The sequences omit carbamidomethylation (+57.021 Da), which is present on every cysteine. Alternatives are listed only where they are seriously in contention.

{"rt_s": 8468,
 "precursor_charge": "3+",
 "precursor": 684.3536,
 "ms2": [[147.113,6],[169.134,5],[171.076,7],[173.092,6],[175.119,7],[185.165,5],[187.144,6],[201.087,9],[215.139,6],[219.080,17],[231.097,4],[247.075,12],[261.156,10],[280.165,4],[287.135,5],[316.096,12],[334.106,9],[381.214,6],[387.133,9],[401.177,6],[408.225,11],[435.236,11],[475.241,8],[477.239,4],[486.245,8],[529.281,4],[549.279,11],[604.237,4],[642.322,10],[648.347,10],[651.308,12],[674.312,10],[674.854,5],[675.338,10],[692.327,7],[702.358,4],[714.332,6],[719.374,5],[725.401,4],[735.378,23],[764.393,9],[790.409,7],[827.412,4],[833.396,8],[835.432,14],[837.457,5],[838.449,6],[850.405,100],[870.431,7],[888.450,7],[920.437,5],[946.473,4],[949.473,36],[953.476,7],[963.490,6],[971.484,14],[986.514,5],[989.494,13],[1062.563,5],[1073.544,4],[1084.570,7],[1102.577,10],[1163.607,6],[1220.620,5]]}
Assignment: EAAEKYPVTLVN[Deamidated]SVNPYR
Reliability: very strong, 99%
Modifications: deamidation on N12; Monoisotopic mass: 2050.0371 Da; Precursor mass error: +0.9 ppm; Explained intensity: 54%; Bonds covered: 11 of 17; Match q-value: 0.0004; Neutral mass: 2050.039 Da; Residues the ladder does not order: E1-A2, A3-Y6, P7-V8, P16-Y17
Peak assignments: a2 173.09 | y1 175.12 | internal-TL-28 187.14 | b2 201.09 | internal-TL 215.14 | y3 435.24 | y8^2 475.24 | b9-18^2 486.25 | y4 549.28 | y5 648.35 | b6-18 674.31 | b6 692.33 | b13^2 702.36 | y6 735.38 | y7 850.41 | b8-18 870.43 | b8 888.45 | y8 949.47 | b9-18 971.48 | b9 989.49 | y9 1062.56 | b10-18 1084.57 | b10 1102.58 | y10 1163.61

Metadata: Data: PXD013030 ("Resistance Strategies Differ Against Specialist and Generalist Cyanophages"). Conditions of this sample: organism: Synechococcus; treatment: cyanophage infection. The digesting enzyme was trypsin. Peptides were fragmented with HCD and the spectra were recorded on Q Exactive.